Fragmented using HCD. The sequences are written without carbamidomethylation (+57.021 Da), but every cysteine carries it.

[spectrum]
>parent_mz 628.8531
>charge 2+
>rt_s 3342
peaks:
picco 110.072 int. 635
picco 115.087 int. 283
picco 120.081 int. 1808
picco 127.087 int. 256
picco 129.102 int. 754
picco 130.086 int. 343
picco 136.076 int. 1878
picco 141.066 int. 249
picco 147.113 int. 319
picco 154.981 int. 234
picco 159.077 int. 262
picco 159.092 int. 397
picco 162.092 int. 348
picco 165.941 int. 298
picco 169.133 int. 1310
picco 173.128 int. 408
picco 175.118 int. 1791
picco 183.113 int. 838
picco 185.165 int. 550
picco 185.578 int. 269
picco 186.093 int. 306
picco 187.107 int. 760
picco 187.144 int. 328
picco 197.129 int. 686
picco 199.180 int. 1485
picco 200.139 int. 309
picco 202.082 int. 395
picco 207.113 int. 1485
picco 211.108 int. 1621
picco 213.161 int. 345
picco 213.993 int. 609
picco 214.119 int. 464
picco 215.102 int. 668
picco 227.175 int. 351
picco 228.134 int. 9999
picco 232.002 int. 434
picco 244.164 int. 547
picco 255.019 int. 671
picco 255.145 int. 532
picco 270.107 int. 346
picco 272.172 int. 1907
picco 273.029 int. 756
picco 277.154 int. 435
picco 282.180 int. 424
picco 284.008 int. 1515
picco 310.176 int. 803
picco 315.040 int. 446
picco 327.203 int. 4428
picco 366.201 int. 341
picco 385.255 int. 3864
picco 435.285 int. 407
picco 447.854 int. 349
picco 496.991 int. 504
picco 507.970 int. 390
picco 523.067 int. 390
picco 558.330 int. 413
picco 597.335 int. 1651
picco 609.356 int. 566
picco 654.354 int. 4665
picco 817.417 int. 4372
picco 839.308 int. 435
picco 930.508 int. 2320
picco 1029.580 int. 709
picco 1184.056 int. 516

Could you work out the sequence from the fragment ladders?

The precursor appears at m/z 628.8531 with charge 2+; its neutral mass is 1255.692 Da.

The y ladder begins at 19.018 (water plus a proton) and is read from the C-terminus:
y1 175.118: +156.100 = R
y2 272.172: +97.054 = P
y3 385.255: +113.083 = L/I
y5 597.335: +212.080 = a gap that could be D + P
y6 654.354: +57.019 = G
y7 817.417: +163.063 = Y
y8 930.508: +113.091 = L/I
y9 1029.580: +99.072 = V
Intact peptide (MH+) less the final y ion: 227.12 = a gap that could be A + R, or L/I + N, or Q + V

Beginning at a proton (1.007), read the b ions from the N-terminus:
b2 228.134: +227.127 = a gap that could be A + R, or L/I + N, or Q + V
b3 327.203: +99.069 = V

These singly charged ions give only part of the sequence: <gap 227.127>VLYG<gap 212.080>LPR. Leu and Ile weigh the same, so both are written L.

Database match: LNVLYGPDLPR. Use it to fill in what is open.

Gap 227.127 -> LN (227.127)
Gap 212.080 -> PD (212.080)
Its calculated mass is 1255.692 Da, and the precursor gives 1255.692.

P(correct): 99%
Ions assigned: 228.13: b2; 654.35: y6; 327.20: b3; 817.42: y7; 385.26: y3; 930.51: y8; 272.17: y2; 136.08: immonium Y; 175.12: y1; 597.34: y5; 211.11: b2-NH3; 310.18: b3-NH3; 1029.58: y9; 185.17: int(VL-CO); 255.15: y2-NH3; 214.12: int(NV); 277.15: int(LY); 270.11: int(GPD); 213.16: int(VL); 200.14: a2